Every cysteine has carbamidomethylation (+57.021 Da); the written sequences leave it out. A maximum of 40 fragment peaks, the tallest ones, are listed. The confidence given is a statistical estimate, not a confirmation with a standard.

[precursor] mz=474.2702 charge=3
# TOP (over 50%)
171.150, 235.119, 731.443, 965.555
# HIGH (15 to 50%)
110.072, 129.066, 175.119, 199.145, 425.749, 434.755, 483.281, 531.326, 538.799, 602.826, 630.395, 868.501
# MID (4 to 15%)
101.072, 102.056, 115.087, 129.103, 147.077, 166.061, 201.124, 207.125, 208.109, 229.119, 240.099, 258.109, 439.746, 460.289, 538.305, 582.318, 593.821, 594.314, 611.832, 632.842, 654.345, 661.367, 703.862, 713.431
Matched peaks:
| m/z | ion |
|---|---|
| 101.072 | imm(Q) |
| 102.056 | imm(E) |
| 110.072 | imm(H) |
| 171.150 | a2 |
| 175.119 | y1 |
| 199.145 | b2 |
| 201.124 | int. TV |
| 207.125 | int. PH-28 |
| 229.119 | int. VE |
| 235.119 | int. PH |
| 240.099 | int. EQ-18 |
| 258.109 | int. EQ |
| 425.749 | y8-18^2 |
| 434.755 | y8^2 |
| 460.289 | y4 |
| 483.281 | y9^2 |
| 531.326 | y5 |
| 538.305 | y10-18^2 |
| 538.799 | y10-17^2 |
| 602.826 | y11-18^2 |
| 611.832 | y11^2 |
| 630.395 | y6 |
| 661.367 | y12^2 |
| 713.431 | y7-18 |
| 731.443 | y7 |
| 868.501 | y8 |
| 965.555 | y9 |
Peptide candidates:
#1 VVEQPHTVATAIR	0.99
Modifications: none
Matched intensity: 87%
Order taken from the database: E3-Q4, T10-I12

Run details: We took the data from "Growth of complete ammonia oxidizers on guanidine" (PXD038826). The sample under study is from Candidatus Nitrospira inopinata. The protease here was trypsin. Instrument: Q Exactive HF (fragmentation by HCD).